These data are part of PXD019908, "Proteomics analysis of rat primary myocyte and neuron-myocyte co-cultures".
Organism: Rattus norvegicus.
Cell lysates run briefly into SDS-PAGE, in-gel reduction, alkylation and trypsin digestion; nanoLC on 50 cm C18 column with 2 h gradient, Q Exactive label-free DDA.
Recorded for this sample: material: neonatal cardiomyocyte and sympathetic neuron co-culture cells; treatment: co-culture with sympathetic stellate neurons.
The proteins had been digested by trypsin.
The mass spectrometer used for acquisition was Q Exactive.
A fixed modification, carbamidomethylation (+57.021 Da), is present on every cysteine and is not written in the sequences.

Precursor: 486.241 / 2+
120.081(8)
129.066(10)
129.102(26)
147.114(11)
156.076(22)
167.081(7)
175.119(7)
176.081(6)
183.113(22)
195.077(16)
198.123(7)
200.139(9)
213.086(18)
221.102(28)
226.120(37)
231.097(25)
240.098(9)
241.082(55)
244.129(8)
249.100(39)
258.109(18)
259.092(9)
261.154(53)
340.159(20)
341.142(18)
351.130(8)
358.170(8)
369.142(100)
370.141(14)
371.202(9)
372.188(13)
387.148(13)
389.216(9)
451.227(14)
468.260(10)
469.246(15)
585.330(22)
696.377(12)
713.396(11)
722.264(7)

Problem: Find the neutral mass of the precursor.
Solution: It comes to 970.467 Da, via (m/z − 1.00728) × 2.

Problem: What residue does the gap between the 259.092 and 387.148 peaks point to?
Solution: Gap: 128.056 | Match: glutamine (Q) | Residue mass: 128.059

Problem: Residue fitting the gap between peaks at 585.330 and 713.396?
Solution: That is a gap of 128.066, so it matches glutamine (Q) (residue mass 128.059).

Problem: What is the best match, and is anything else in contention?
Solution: EEQVPQNK, probability 0.99

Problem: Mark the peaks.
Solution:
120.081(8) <unassigned>
129.066(10) <unassigned>
129.102(26) <y1-18>
147.114(11) <y1>
156.076(22) <unassigned>
167.081(7) <unassigned>
175.119(7) <unassigned>
176.081(6) <unassigned>
183.113(22) <unassigned>
195.077(16) <unassigned>
198.123(7) <PQ-28 internal>
200.139(9) <unassigned>
213.086(18) <unassigned>
221.102(28) <unassigned>
226.120(37) <PQ internal>
231.097(25) <a2>
240.098(9) <EQ-18 internal>
241.082(55) <b2-18>
244.129(8) <y2-17>
249.100(39) <unassigned>
258.109(18) <EQ internal>
259.092(9) <b2>
261.154(53) <y2>
340.159(20) <PQN internal>
341.142(18) <unassigned>
351.130(8) <unassigned>
358.170(8) <unassigned>
369.142(100) <b3-18>
370.141(14) <unassigned>
371.202(9) <y3-18>
372.188(13) <y3-17>
387.148(13) <b3>
389.216(9) <y3>
451.227(14) <unassigned>
468.260(10) <unassigned>
469.246(15) <y4-17>
585.330(22) <y5>
696.377(12) <y6-17>
713.396(11) <y6>
722.264(7) <unassigned>

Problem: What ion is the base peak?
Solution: The ion b3-18 gives the peak at m/z 369.142; it corresponds to the first 3 residues (EEQ), charge 1+ after loss of water.